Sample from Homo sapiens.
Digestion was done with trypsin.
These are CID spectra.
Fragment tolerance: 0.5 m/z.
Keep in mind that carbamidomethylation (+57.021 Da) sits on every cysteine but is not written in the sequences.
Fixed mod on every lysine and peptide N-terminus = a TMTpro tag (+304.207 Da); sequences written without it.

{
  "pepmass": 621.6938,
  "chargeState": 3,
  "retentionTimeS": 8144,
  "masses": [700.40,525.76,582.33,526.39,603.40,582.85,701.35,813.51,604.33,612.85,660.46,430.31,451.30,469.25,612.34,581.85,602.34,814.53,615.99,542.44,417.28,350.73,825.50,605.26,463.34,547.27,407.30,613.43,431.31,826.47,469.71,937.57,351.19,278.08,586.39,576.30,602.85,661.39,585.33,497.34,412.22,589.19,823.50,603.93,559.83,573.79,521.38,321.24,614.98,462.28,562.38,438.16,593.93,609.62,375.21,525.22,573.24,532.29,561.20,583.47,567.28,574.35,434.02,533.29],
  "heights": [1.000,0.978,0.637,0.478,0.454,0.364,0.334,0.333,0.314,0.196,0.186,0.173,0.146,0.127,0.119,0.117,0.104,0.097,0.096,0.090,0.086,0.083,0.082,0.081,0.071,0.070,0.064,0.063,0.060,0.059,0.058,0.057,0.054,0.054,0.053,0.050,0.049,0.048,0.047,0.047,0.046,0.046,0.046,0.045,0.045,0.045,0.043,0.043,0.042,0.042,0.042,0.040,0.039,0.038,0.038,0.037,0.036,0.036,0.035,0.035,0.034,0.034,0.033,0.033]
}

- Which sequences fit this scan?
  GNAIYNLLPDIISR
Match confidence: 0.99

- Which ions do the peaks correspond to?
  {"y3": 375.21, "y5": 603.40, "y6": 700.40, "y6^2": 350.73, "y7": 813.51, "y7^2": 407.30, "y10^2": 602.34, "b3": 547.27, "b4": 660.46, "b5": 823.50, "b6": 937.57, "b6^2": 469.25, "b7^2": 525.76, "b8^2": 582.33, "y5-H2O": 585.33, "p-H2O^3": 615.99, "b4 M+1": 661.39, "y6 M+1": 701.35, "y7 M+1": 814.53}